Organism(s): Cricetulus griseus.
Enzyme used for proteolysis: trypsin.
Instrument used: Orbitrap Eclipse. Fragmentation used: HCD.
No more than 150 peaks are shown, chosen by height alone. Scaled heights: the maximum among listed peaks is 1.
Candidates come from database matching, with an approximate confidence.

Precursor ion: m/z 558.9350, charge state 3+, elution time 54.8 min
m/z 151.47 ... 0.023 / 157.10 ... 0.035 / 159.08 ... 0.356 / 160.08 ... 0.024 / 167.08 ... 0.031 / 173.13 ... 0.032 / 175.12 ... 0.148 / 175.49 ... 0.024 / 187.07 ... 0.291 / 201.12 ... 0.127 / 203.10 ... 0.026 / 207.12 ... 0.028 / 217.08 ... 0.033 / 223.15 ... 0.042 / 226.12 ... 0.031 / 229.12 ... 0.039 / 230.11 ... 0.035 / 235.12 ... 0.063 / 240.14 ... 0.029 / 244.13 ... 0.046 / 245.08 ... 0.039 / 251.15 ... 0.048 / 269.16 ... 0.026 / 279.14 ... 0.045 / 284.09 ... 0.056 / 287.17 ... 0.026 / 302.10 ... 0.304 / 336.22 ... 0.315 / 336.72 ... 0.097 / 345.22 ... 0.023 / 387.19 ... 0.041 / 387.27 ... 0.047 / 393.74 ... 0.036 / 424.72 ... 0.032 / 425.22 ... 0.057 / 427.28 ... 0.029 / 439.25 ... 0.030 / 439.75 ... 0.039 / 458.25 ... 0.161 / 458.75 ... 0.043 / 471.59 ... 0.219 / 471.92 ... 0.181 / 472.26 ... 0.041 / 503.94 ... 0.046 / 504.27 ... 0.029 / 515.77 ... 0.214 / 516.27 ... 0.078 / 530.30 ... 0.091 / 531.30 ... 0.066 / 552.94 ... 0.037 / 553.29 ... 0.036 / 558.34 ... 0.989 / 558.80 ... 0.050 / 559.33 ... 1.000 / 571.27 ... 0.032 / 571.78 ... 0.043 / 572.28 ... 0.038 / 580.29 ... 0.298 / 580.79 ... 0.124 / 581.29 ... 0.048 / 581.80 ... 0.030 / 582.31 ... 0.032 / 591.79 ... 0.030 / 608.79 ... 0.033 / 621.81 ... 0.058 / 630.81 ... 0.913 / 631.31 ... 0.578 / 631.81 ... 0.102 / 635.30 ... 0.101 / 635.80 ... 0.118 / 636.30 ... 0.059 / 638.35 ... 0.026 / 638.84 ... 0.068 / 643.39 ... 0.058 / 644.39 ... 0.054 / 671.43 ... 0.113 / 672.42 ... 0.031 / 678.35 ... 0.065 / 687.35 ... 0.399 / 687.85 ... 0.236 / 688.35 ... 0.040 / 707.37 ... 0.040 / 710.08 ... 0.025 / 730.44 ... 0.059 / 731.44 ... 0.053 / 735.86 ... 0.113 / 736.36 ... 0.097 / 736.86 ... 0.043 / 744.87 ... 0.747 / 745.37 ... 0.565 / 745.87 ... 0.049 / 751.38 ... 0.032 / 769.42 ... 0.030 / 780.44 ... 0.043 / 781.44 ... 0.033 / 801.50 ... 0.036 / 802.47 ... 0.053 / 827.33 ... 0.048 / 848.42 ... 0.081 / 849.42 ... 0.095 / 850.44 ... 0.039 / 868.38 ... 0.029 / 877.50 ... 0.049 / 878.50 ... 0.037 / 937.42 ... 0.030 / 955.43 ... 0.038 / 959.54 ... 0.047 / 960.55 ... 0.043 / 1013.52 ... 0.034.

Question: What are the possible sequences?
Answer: GEDLTEDEDGGIIRR, 99%

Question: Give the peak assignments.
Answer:
159.08,a2
160.08,a2 isotope
175.12,y1
187.07,b2
201.12,int DL-CO
217.08,int ED-CO
229.12,int DL
245.08,int ED
284.09,b3-H2O
302.10,b3
336.22,y6^2+
336.72,y6^2+ isotope
393.74,y7^2+
427.28,y3-NH3
458.25,y8^2+
458.75,y8^2+ isotope
515.77,y9^2+
516.27,y9^2+ isotope
580.29,y10^2+
580.79,y10^2+ isotope
581.29,y10^2+ 2nd isotope
621.81,y11-H2O^2+
630.81,y11^2+
631.31,y11^2+ isotope
631.81,y11^2+ 2nd isotope
671.43,y6
678.35,y12-H2O^2+
687.35,y12^2+
687.85,y12^2+ isotope
735.86,y13-H2O^2+
736.36,y13-H2O^2+ isotope
736.86,y13-H2O^2+ 2nd isotope
744.87,y13^2+
745.37,y13^2+ isotope
745.87,y13^2+ 2nd isotope

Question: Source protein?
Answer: peptidylprolyl isomerase (A0A8C2MV34), residues 139 to 153; the same sequence is also encoded elsewhere (other genes: 2).

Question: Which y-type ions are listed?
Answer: y1, y6, y7, y8, y9, y10, y11, y12 and y13.

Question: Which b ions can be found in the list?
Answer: b2 and b3.